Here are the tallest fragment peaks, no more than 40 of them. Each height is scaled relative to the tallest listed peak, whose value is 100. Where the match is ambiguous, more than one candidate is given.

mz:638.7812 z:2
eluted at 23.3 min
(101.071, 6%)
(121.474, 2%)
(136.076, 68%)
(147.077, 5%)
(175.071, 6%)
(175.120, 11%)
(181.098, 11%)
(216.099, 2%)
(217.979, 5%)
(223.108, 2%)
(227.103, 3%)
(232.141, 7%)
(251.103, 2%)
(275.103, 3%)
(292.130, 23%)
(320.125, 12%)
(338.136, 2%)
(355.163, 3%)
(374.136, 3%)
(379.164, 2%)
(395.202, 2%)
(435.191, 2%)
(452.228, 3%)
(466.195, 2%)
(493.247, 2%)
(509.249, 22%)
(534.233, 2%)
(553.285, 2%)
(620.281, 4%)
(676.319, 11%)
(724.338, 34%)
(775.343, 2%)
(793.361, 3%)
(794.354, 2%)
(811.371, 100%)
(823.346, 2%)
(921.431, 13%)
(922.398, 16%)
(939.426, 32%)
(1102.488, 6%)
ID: SSYQSSQGGYGR (very strong)
Mods: none
Elemental formula: C52H77N17O21
Error: -0.1 ppm
Share of listed intensity explained: 88%
Bond coverage: 9 of 11
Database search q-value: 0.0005
Organism: Homo sapiens
Neutral mass: 1275.548 Da
Identified fragments:
- 101.071: imm. Q
- 136.076: imm. Y
- 147.077: a2
- 175.071: b2
- 175.120: y1
- 216.099: internal QS
- 223.108: internal SY-CO
- 232.141: y2
- 251.103: internal SY
- 292.130: internal YQ
- 320.125: b3-H2O
- 338.136: b3
- 379.164: internal SYQ
- 395.202: y3
- 435.191: y4-NH3
- 452.228: y4
- 466.195: b4
- 509.249: y5
- 620.281: y6-NH3
- 724.338: y7
- 793.361: y8-H2O
- 794.354: y8-NH3
- 811.371: y8
- 921.431: y9-H2O
- 922.398: y9-NH3
- 939.426: y9
- 1102.488: y10

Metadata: Organism: Homo sapiens. Sample details: extract: MHC class I immunoprecipitated peptides. The analysis was done without digesting the sample with a protease. What were the spectra measured on? orbitrap.